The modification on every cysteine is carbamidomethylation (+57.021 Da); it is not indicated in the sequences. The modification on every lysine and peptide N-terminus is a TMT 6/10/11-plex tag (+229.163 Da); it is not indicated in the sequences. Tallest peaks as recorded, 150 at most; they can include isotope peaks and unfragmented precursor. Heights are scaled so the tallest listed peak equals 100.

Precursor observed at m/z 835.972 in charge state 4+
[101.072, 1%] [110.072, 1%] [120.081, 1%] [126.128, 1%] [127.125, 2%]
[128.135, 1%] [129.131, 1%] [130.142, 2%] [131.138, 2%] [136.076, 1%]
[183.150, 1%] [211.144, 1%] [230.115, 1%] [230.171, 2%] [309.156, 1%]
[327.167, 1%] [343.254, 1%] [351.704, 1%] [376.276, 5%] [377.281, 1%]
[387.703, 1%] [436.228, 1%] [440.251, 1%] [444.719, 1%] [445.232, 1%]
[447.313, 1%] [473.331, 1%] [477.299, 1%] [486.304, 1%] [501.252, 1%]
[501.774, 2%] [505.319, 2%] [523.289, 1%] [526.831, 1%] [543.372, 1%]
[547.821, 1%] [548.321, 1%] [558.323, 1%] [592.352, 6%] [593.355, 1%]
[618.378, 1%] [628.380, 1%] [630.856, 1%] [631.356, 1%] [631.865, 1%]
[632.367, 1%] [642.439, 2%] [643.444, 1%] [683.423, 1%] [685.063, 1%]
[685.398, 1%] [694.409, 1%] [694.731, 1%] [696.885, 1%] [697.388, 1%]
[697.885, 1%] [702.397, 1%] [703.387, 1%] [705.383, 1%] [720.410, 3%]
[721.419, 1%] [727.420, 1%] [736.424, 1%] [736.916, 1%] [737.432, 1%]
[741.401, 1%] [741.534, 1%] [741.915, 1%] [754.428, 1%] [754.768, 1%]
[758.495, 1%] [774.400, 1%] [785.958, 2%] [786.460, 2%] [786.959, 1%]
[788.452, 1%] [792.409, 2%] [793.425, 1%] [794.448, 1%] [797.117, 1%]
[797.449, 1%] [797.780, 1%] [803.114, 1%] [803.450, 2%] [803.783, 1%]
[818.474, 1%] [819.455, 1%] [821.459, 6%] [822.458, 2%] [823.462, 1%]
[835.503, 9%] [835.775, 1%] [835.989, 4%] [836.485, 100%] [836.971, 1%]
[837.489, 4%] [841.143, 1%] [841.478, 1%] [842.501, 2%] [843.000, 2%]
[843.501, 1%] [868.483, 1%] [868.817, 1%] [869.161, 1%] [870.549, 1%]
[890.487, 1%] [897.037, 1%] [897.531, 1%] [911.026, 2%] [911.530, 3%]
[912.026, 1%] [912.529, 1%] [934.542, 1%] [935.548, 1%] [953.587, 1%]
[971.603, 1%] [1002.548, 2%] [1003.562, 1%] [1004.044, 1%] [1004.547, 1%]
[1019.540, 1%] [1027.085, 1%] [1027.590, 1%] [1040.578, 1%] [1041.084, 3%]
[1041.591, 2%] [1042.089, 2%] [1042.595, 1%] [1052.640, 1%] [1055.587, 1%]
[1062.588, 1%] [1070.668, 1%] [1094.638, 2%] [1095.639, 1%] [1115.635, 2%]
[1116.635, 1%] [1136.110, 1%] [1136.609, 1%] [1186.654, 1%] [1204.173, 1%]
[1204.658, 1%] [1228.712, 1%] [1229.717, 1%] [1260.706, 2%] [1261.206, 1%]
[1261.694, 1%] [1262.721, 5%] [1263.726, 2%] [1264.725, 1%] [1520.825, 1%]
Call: ISIVVETVYTHVLHPYPTQITQSEK
ID confidence: high, 99%
Modifications: only the fixed ones | Cleavages seen: 20 of 24 | Taxon: Rattus norvegicus | Neutral mass: 3339.859 Da
Ion assignments: Imm-Q at 101.072, Imm-H at 110.072, reporter at 126.128, reporter at 127.125, reporter at 128.135, reporter at 129.131, reporter at 130.142, reporter at 131.138, Imm-Y at 136.076, int TQ at 230.115, intact tag at 230.171, int PTQ-H2O at 309.156, int PTQ at 327.167, b1 at 343.254, y4-H2O 2+ at 351.704, y1 at 376.276, y1 isotope at 377.281, int PTQI at 440.251, y2 at 505.319, y7-NH3 2+ at 523.289, b3 at 543.372, y3 at 592.352, y3 isotope at 593.355, y9 2+ at 630.856, y9 2+ isotope at 631.356, b4 at 642.439, b4 isotope at 643.444, y4-H2O at 702.397, y16 3+ at 703.387, y4 at 720.410, y4 isotope at 721.419, b11-H2O 2+ at 727.420, b11 2+ at 736.424, b12 2+ at 785.958, b12 2+ isotope at 786.460, b12 2+ 2nd isotope at 786.959, b19 3+ at 803.114, b19 3+ isotope at 803.450, b19 3+ 2nd isotope at 803.783, y5 at 821.459, y5 isotope at 822.458, y5 2nd isotope at 823.462, b13 2+ at 842.501, b13 2+ isotope at 843.000, b13 2+ 2nd isotope at 843.501, b6 at 870.549, b14 2+ at 911.026, b14 2+ isotope at 911.530, b14 2+ 2nd isotope at 912.026, b14 2+ 3rd isotope at 912.529, y6 at 934.542, y6 isotope at 935.548, b7-H2O at 953.587, b7 at 971.603, y15 2+ at 1004.044, y15 2+ isotope at 1004.547, b16 2+ at 1041.084, b16 2+ isotope at 1041.591, b16 2+ 2nd isotope at 1042.089, b16 2+ 3rd isotope at 1042.595, y7 at 1062.588, b8 at 1070.668, y17 2+ at 1136.110, y17 2+ isotope at 1136.609, b19 2+ at 1204.173, y9 at 1260.706, y11 at 1520.825

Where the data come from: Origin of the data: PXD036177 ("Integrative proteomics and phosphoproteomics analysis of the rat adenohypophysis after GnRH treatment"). Material from Rattus norvegicus was analysed. The digesting enzyme was trypsin. The instrument was Q Exactive HF, and the fragmentation method was HCD.